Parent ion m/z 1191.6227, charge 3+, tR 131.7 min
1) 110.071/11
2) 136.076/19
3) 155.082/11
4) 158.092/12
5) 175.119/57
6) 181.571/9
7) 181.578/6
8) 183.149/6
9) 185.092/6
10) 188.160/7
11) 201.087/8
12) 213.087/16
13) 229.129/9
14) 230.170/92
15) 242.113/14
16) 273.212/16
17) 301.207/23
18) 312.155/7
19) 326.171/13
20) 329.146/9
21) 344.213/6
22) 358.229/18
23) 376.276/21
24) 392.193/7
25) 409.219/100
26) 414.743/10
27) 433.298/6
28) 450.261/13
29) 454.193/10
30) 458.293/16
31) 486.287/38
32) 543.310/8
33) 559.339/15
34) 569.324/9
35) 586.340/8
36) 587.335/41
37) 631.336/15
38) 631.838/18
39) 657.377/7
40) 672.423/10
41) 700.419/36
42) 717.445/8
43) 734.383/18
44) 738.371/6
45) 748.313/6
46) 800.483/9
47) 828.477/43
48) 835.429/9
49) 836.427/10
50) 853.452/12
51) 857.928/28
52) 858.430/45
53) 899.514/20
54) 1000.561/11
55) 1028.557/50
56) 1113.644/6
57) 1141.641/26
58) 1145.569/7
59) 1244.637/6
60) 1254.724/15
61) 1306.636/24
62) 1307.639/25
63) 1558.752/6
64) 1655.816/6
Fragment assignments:
y1 +R 175.119
y3 +YA 409.219
y6 +PID 734.383
y7 +T 835.429
y11²⁺ 631.336
y16²⁺ 857.928
b1 +(tmt)-A 301.207
b2 +G 358.229
b3 +Q 486.287
b4 +T 587.335
b5 +L 700.419
b6 +Q 828.477
b7 +A 899.514
b8 +E 1028.557
b9 +L 1141.641
b10 +L 1254.724
y1-NH3 158.092
y2-NH3 229.129
y3-NH3 392.193
y10-NH3 1145.569
y11-NH3 1244.637
b4-H2O 569.324
a1 273.212
a3 458.293
a4 559.339
a5 672.423
a6 800.483
a8 1000.561
a9 1113.644
int PG 155.082
int SP 185.092
int AE 201.087
int DP 213.087
int PGS 242.113
int PDV 312.155
int PID 326.171
int QAE 329.146
int PGSPD 454.193
immonium Y 136.076
intact tag 230.170
y11²⁺ isotope 631.838
y7 isotope 836.427
y16²⁺ isotope 858.430
Potential peptides:
1. (tmt)-AGQTLQAELLVVYGADPGSPDVNGRTPIDYAR	high, 99%
Theoretical neutral mass: 3571.8474 Da
Matched intensity: 82%
Bond coverage: 16 of 31
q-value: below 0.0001
Observed mass: 3571.846 Da

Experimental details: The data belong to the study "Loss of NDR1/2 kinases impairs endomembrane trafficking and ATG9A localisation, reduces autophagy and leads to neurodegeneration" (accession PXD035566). Organism: Mus musculus. Hippocampus lysis, trypsin digestion, TMT 10-plex labelling, pooling, C18 cleanup, sequential TiO2/Fe-NTA phosphoenrichment (flow-through for total proteome), high-pH reversed-phase fractionation; DDA on Orbitrap Eclipse with HCD MS2 or SPS MS3. Experimental condition: strain: C57BL/6J background; material: hippocampus; time: postnatal day 20; extract: total proteome (phospho-enrichment flow-through), high-pH reversed-phase fraction; tmt mix: 5 control and 5 Ndr1/2 double knockout hippocampi; fraction: high-pH fraction 4. Protein cleavage by trypsin. Spectra were recorded on Orbitrap Eclipse using HCD fragmentation.